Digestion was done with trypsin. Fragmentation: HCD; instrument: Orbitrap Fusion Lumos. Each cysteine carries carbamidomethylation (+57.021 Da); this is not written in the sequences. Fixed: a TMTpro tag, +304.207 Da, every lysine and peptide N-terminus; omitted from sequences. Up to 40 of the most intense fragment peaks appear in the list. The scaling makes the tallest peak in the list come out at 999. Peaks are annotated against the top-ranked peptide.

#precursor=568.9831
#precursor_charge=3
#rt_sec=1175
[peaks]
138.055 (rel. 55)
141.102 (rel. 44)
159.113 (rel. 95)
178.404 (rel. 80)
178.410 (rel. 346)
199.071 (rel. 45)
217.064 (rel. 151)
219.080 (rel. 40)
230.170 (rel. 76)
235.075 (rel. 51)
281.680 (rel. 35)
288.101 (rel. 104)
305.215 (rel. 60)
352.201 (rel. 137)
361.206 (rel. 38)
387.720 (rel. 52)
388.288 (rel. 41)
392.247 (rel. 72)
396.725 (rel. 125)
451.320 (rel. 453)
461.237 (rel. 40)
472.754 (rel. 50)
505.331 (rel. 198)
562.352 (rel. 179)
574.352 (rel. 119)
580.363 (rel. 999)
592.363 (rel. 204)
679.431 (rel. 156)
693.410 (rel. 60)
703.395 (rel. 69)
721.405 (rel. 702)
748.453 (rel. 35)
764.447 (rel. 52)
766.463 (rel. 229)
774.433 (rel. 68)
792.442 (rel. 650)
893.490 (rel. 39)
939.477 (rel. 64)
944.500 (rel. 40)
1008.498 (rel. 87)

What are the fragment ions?
y1 +K = 451.320, y2 +E = 580.363, y3 +V = 679.431, y4 +S = 766.463, b1 +S = 392.247, b2 +L = 505.331, b3 +S = 592.363, b4 +E = 721.405, b5 +A = 792.442, b6 +M(+15.99) = 939.477, y2-18 = 562.352, y2-18^2 = 281.680, y4-18 = 748.453, b3-18 = 574.352, b4-18 = 703.395, b5-18 = 774.433, b7-18 = 1008.498, a4 = 693.410, a5 = 764.447, int(M(+15.99)S-18) = 217.064, int(AM(+15.99)) = 219.080, int(M(+15.99)S) = 235.075, tag ion = 305.215

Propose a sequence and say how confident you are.
  SLSEAM(+15.99)SVEK [0.99]